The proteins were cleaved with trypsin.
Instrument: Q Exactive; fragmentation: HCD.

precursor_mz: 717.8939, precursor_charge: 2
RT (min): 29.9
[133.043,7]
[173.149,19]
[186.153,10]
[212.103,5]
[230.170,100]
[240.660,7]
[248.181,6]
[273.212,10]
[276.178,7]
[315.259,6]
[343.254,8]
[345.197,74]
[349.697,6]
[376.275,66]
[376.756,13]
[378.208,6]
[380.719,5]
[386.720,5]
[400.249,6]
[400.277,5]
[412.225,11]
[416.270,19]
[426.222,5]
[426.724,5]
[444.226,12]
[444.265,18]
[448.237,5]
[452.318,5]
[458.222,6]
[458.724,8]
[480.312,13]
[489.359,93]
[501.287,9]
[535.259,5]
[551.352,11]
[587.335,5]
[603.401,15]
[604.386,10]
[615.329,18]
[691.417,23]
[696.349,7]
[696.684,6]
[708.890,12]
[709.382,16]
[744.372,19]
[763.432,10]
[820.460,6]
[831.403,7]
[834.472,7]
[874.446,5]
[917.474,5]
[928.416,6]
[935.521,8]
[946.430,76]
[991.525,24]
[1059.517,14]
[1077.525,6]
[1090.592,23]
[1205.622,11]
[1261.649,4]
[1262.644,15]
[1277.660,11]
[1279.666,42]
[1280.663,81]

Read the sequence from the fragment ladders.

Charge 2+ and m/z 717.8939 put the neutral mass of the precursor at 1433.773 Da.

y series (read from the C-terminus; start 19.018, water plus a proton):
y1 376.275: +357.257 = K(+229.16)
y2 489.359: +113.084 = L/I
y3 604.386: +115.027 = D
y4 691.417: +87.031 = S
y5 820.460: +129.043 = E
y7 991.525: +171.065 = possibly G + N
y8 1090.592: +99.067 = V
Intact peptide (MH+) less the final y ion: 344.19 = D with the terminal +229.16

b series (read from the N-terminus; start 1.007, a proton):
b1 345.197: +344.190 = D with the terminal +229.16
b2 444.265: +99.068 = V
b3 501.287: +57.022 = G
b4 615.329: +114.042 = N
b5 744.372: +129.043 = E
b6 831.403: +87.031 = S
b7 946.430: +115.027 = D
b8 1059.517: +113.087 = L/I
From the final b ion to the full peptide (MH+, water subtracted): 357.25 = K(+229.16)

The peptide assignment is (+229.16)-DVGNESDIK(+229.16), for which the calculated mass is 1433.777 Da. The steps do not tell L from I, so the letters chosen there are not shown by the ladders.

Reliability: near certain, 99%
Labelled peaks: 376.275 -> y1, 489.359 -> y2, 604.386 -> y3, 691.417 -> y4, 820.460 -> y5, 991.525 -> y7, 1090.592 -> y8, 345.197 -> b1, 444.265 -> b2, 501.287 -> b3, 615.329 -> b4, 744.372 -> b5, 831.403 -> b6, 946.430 -> b7, 1059.517 -> b8, 917.474 -> y6-17, 928.416 -> b7-18, 416.270 -> a2, 587.335 -> a4, 708.890 -> prec-18^2, 709.382 -> prec-17^2, 230.170 -> intact tag
Probable co-eluting peptide: (+229.16)-IHAM(+15.99)GC(+57.02)ATQTAC(+57.02)NLK(+229.16) [z=3] - 480.312 -> b2, 551.352 -> b3, 603.401 -> y3, 763.432 -> y4, 834.472 -> y5, 935.521 -> y6